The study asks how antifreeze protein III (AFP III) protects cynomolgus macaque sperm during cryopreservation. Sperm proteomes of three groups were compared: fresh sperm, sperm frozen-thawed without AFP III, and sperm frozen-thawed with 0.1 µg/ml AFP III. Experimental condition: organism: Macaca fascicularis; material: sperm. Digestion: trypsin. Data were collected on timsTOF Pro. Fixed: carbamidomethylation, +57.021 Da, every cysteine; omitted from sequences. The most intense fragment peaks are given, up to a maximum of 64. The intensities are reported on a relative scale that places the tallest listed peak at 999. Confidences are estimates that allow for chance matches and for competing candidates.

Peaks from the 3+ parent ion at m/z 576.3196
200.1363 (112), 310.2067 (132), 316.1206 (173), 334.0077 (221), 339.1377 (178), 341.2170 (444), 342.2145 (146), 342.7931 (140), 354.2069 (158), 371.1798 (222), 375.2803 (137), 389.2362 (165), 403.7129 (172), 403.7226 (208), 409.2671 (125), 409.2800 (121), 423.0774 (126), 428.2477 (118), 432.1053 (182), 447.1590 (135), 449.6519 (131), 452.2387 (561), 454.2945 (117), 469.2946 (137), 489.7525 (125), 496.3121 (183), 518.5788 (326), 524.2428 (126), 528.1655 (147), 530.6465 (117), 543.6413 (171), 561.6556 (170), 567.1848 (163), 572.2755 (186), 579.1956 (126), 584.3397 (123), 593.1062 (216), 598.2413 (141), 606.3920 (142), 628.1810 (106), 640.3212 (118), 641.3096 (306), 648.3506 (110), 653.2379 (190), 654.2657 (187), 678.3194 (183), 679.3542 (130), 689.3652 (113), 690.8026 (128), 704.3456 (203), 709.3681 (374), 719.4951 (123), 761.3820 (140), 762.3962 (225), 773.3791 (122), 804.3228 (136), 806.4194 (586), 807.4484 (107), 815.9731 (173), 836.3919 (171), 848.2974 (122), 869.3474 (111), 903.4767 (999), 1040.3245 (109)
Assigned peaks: {"b3": 341.22, "y7++": 403.72, "y8++": 452.24, "b4": 454.29, "y10-NH3++": 572.28, "y6": 709.37, "y7": 806.42, "y14++": 807.45, "y8": 903.48}
Assignment: LINLLQEPPPT[Dehydrated]WAPR [long shot]